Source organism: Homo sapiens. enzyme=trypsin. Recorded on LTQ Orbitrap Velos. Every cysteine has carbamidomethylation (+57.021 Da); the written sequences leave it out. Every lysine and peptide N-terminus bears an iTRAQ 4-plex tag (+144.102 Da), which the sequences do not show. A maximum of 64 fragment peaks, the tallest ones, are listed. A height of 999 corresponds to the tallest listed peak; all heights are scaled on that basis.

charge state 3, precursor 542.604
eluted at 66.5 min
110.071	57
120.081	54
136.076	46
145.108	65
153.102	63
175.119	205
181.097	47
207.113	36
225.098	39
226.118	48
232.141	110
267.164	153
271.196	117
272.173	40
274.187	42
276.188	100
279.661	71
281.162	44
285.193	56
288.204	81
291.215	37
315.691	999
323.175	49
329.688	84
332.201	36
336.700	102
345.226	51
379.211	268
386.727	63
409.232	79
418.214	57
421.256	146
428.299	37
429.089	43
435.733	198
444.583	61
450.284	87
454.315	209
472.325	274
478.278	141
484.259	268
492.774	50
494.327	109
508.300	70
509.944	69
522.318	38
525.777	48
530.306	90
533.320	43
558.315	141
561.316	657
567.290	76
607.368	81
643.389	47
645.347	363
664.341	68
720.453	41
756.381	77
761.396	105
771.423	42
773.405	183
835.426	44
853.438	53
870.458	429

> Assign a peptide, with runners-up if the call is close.
SFVT[+79.9663]PPQSHFVR
ID confidence: 99%
Competing matches: none found

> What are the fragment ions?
{"y1": 175.12, "y2": 274.19, "y3": 421.26, "y4": 558.32, "y4++": 279.66, "y5": 645.35, "y5++": 323.18, "y6": 773.41, "y7": 870.46, "y7++": 435.73, "y8++": 484.26, "b1": 232.14, "b2": 379.21, "b3": 478.28, "y6-NH3": 756.38, "y7-NH3": 853.44, "y9-H3PO4++": 525.78, "b4-H3PO4": 561.32, "a3": 450.28, "p-H3PO4+++": 509.94, "internal SH": 225.10, "internal PQ": 226.12, "Imm-H": 110.07, "Imm-F": 120.08, "tag ion": 145.11}